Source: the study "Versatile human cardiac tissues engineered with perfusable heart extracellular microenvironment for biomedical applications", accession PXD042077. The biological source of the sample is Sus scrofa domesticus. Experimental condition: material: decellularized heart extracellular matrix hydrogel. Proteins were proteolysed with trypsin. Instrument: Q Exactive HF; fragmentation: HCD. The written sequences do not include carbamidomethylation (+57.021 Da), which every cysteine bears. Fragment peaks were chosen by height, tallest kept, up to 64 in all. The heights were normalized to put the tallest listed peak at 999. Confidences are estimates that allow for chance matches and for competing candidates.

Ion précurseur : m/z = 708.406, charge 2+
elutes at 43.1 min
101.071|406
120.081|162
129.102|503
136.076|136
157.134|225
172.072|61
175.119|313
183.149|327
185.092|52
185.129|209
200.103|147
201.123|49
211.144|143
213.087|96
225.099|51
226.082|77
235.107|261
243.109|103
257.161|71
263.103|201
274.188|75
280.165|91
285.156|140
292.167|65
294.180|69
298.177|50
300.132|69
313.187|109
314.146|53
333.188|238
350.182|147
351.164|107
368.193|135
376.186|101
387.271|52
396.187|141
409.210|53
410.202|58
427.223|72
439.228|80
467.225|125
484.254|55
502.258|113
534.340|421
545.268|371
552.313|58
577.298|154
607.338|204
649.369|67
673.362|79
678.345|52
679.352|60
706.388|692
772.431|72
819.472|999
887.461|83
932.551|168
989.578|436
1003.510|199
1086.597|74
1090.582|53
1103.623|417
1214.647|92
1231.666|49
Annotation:
175.12,y(1) +R
274.19,y(2) +V
387.27,y(3) +I
534.34,y(4) +F
649.37,y(5) +D
706.39,y(6) +G
819.47,y(7) +L
932.55,y(8) +I
989.58,y(9) +G
1103.62,y(10) +N
552.31,y(10)^2
185.13,b(2) +IA
313.19,b(3) +Q
484.25,b(5) +NG
257.16,y(2)-NH3
1086.60,y(10)-NH3
1214.65,y(11)-NH3
607.34,y(11)-H2O^2
410.20,b(4)-NH3
467.23,b(5)-NH3
157.13,a(2)
172.07,NG internal
200.10,AQ internal
235.11,DF-CO internal
243.11,QN internal
263.10,DF internal
285.16,NGI internal
300.13,QNG internal
314.15,AQN internal
376.19,DFI internal
101.07,Imm-Q
120.08,Imm-F
Best match: IAQNGILGDFIVR, 99%
Monoisotopic mass: 1414.7932 Da | Matched intensity: 63% | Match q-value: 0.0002
Looks chimeric with: ISPLPDITPADFK [z=2] - b(2) 201.12, y(2) 294.18, b(3) 298.18, y(3) 409.21, y(5) 577.30, y(6) 678.35, y(9) 1003.51